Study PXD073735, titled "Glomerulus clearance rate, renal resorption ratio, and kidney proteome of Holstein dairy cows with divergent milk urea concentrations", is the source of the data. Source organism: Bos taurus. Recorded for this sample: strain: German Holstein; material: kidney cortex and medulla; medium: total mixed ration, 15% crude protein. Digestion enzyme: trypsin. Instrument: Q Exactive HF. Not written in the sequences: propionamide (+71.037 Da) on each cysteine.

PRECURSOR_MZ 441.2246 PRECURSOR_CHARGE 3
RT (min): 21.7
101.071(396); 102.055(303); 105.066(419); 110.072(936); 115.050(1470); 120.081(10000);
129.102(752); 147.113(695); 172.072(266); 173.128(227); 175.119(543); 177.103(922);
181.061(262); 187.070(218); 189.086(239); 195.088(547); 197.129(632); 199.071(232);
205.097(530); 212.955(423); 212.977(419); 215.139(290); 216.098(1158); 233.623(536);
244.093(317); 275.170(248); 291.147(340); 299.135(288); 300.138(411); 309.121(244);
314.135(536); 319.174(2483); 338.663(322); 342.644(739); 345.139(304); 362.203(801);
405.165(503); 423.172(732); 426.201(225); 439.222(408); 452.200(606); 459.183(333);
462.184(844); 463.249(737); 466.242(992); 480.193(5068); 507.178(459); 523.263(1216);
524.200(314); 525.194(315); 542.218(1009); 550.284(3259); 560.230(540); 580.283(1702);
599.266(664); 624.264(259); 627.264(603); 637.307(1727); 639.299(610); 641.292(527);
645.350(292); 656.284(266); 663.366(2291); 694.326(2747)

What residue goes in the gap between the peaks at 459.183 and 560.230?
The spacing comes out at 101.047. That corresponds to threonine (T), residue mass 101.048.

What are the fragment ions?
{"y1 +K": 147.113, "y2 +Q": 275.170, "y3 +S": 362.203, "y4 +T": 463.249, "y5 +S": 550.284, "y6 +L": 663.366, "b2 +SQ": 216.098, "b5 +GGE": 459.183, "b6 +T": 560.230, "y1-H2O": 129.102, "y6-H2O": 645.350, "b2-NH3": 199.071, "b6-H2O": 542.218, "b7-H2O": 641.292, "int. GGE": 244.093, "int. GGET": 345.139, "imm. Q": 101.071, "imm. E": 102.055}

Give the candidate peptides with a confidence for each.
SQGGETVLSTSQK
How sure: high
Probable second peptide in the scan: HGGGGGGFGGGGFGSR (3+), giving y1 175.119, b2 195.088, y3 319.174, b6 423.172, y4 466.242, b7 480.193, y5 523.263, y6 580.283, b8 627.264, y7 637.307, y8 694.326